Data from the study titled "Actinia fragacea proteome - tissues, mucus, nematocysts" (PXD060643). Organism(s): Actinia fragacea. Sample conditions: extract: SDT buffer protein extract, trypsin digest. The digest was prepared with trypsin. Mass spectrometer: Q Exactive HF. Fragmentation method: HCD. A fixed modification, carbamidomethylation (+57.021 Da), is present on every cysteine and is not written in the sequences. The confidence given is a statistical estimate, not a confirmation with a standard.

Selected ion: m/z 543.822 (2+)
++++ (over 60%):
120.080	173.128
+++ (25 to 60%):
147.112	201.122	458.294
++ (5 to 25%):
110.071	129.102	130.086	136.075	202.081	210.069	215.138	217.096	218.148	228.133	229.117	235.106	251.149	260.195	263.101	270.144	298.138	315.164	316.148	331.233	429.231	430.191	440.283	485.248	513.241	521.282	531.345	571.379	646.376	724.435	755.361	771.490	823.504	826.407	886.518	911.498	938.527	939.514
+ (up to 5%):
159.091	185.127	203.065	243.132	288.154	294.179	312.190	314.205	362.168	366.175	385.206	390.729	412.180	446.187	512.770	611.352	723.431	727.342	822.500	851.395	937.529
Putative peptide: SLDSLIPTLK
Match confidence: almost certain
Modifications: none
Chemical formula: C49H87N11O16
Calculated mass: 1085.6332 Da
Bond coverage: 6 of 9
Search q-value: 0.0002
Source protein: Clathrin interactor 1-like isoform X1 (LOC116292210, A0A6P8HFZ9)
Cleavage: one end was not made by the enzyme
Residues the ladder does not order: S1-L2, S4-L5, P7-T8
Matched peaks: 173.13: a2, 458.29: y4, 201.12: b2, 147.11: y1, 316.15: b3, 886.52: y8, 130.09: y1-NH3, 229.12: int. LD, 298.14: b3-H2O, 129.10: y1-H2O, 260.20: y2, 771.49: y7, 440.28: y4-H2O, 571.38: y5, 429.23: int. LDSL, 215.14: int. TL, 294.18: int. IPT-H2O, 203.07: int. DS, 312.19: int. IPT, 288.15: a3, 314.21: int. SLI